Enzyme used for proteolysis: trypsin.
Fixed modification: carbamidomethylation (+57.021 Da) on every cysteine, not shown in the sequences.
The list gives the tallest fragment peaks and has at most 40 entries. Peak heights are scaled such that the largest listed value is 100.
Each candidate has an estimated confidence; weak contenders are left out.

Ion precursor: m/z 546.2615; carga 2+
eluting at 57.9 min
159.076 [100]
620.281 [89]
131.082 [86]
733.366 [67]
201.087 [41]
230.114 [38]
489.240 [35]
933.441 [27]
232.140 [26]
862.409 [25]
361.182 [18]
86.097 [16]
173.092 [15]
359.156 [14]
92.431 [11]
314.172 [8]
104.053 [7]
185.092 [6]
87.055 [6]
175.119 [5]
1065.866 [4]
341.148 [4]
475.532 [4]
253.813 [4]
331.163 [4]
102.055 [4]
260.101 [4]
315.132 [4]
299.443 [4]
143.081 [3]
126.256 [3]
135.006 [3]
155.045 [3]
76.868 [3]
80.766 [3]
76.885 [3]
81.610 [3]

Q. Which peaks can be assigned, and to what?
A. imm(L/I) 86.10, imm(E) 102.06, imm(M) 104.05, a2 131.08, internal AA 143.08, b2 159.08, internal AE-28 173.09, y1 175.12, internal AE 201.09, b3 230.11, y2 232.14, internal AEL 314.17, internal QEG 315.13, a4 331.16, b4-18 341.15, b4 359.16, y3 361.18, y4 489.24, y5 620.28, y6 733.37, y7 862.41, y8 933.44

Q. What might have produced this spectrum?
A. {"SAAELMQEGR": "99%"}

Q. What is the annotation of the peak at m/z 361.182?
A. The signal at m/z 361.182 corresponds to y3, namely the last 3 residues (EGR), charge 1+.

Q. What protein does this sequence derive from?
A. Urease subunit alpha (ureA, Q93NJ0, Helicobacter pylori), residues 53 to 62.